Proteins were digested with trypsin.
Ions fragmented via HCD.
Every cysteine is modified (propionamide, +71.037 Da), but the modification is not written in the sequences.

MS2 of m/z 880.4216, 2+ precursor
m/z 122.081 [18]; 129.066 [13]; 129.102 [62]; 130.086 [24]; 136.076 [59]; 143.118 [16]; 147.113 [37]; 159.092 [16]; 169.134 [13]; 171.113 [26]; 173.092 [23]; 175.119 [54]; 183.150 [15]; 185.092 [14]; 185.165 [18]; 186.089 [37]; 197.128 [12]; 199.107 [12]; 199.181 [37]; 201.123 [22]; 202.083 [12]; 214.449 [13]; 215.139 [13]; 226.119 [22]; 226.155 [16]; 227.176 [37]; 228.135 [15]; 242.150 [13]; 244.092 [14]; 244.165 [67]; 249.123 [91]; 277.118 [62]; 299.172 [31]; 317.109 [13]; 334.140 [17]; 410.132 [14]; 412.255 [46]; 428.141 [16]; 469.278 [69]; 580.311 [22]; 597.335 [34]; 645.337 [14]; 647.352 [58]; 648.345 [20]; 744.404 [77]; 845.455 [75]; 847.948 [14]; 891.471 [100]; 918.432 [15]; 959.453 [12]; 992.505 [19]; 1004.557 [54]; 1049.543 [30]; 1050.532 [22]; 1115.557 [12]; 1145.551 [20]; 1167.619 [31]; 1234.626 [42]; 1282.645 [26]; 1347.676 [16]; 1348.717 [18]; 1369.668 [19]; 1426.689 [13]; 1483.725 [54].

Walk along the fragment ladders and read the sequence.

Precursor record: m/z 880.4216 | charge 2+ | neutral mass 1758.829 Da.

y ions, from the C-terminus, starting at water plus a proton (19.018):
y1 147.113: +128.095 = K
y2 244.165: +97.052 = P
y4 412.255: +168.090 = a gap consistent with A + P
y5 469.278: +57.023 = G
y6 597.335: +128.057 = Q
y7 744.404: +147.069 = F
y8 891.471: +147.067 = F
y9 1004.557: +113.086 = L/I
y10 1167.619: +163.062 = Y
y11 1282.645: +115.026 = D
y12 1369.668: +87.023 = S
y13 1426.689: +57.021 = G
y14 1483.725: +57.036 = G
How far from the last y ion to MH+? 276.11 = a gap consistent with E + F

b series, read from the N-terminus, beginning at a proton (1.007):
b2 277.118: +276.111 = a gap consistent with E + F
b3 334.140: +57.022 = G

These singly charged ions give only part of the sequence: {276.111}GGSDYLFFQG{168.090}PK. Any L could be I.

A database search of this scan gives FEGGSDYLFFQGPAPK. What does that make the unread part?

- FE: calculated 276.111, observed 276.111
- PA: calculated 168.090, observed 168.090
Calculated mass 1758.825 Da; observed 1758.829 Da.

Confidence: confident
Peak annotations: y_1 147.113; y_2 244.165; y_4 412.255; y_5 469.278; y_6 597.335; y_7 744.404; y_8 891.471; y_9 1004.557; y_10 1167.619; y_11 1282.645; y_12 1369.668; y_13 1426.689; y_14 1483.725; b_2 277.118; b_3 334.140; y_1-H2O 129.102; y_1-NH3 130.086; y_2-H2O 226.155; y_6-NH3 580.311; a_2 249.123; internal QG 186.089; internal GGS 202.083; internal GPA 226.119; internal EGG 244.092; internal GGSD 317.109; imm Y 136.076